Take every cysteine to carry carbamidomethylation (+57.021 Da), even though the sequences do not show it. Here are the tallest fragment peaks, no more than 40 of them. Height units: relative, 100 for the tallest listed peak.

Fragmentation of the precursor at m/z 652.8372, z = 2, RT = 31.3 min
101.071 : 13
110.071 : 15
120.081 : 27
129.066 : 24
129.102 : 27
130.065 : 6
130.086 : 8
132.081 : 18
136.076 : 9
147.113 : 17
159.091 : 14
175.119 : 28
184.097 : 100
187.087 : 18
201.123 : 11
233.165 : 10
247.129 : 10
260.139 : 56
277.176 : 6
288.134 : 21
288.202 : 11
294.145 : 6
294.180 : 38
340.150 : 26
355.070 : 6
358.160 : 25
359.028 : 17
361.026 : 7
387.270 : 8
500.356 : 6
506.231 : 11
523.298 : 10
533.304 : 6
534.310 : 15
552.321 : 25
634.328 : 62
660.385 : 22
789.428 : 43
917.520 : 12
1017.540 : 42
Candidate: TWK[+100.0160]ECLVIR (99%)
PTMs: succinylation on K3
Chemical formula: C58H93N15O17S
Share of listed intensity explained: 30%
Residues whose order the peaks leave open: T1-W2
Ions assigned:
| m/z | ion |
|---|---|
| 175.119 | y1+ +R |
| 288.202 | y2+ +I |
| 387.270 | y3+ +V |
| 500.356 | y4+ +L |
| 660.385 | y5+ +C |
| 789.428 | y6+ +E |
| 1017.540 | y7+ +K[+100.0160] |
| 288.134 | b2+ +TW |
| 260.139 | a2+ |
| 159.091 | imm(W) |

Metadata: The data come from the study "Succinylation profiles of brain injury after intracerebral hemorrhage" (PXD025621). Derived from Mus musculus. Peptides were generated by digestion with trypsin. The instrument was Q Exactive HF, and the fragmentation method was HCD.